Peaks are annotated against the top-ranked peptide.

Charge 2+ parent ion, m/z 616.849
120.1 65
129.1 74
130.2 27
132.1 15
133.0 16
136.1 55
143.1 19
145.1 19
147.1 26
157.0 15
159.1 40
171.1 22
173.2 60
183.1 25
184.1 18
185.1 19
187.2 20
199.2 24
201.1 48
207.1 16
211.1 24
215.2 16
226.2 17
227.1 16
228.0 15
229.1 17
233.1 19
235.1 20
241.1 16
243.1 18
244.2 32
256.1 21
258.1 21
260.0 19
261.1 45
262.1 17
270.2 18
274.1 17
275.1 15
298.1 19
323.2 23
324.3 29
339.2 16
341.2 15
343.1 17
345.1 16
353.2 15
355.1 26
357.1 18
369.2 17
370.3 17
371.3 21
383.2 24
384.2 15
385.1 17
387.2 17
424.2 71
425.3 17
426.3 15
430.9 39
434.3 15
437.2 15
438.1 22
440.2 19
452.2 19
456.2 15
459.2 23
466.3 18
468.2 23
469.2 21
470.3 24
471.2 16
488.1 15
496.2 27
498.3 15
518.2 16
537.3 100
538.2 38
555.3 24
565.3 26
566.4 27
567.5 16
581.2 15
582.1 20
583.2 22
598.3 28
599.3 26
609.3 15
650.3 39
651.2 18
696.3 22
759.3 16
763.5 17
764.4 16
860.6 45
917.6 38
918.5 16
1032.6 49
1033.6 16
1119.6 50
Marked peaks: y4 537.3, y1-18 129.1, y3 424.2, a2 173.2, imm Y 136.1, y10 1119.6, y9 1032.6, b2 201.1, y7 860.6, y2 261.1, y5 650.3, y7^2+ 430.9, y4 13C 538.2, y8 917.6, y2-17 244.2, y1 147.1, b4-18 355.1, b6-18 565.3, b2-18 183.1, b5 470.3, b7 696.3, b5-18 452.2, b3-18 298.1, y5 13C 651.2, y2-18 243.1, y6 763.5, y3 13C 425.3, y8 13C 918.5, y9 13C 1033.6
Candidate peptides:
#1 ISN[+0.9840]GPLIIYNK (secure)
Modifications: deamidation on N3
Elemental formula: C57H93N13O17
Backbone bonds with an ion: 10 of 10
Precursor neutral mass: 1231.683 Da
Residues whose order the peaks leave open: none

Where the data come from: Source species: Plasmodium berghei anka. Sample details: strain: ANKA. Fragment masses are of low resolution, good to about 0.5 m/z.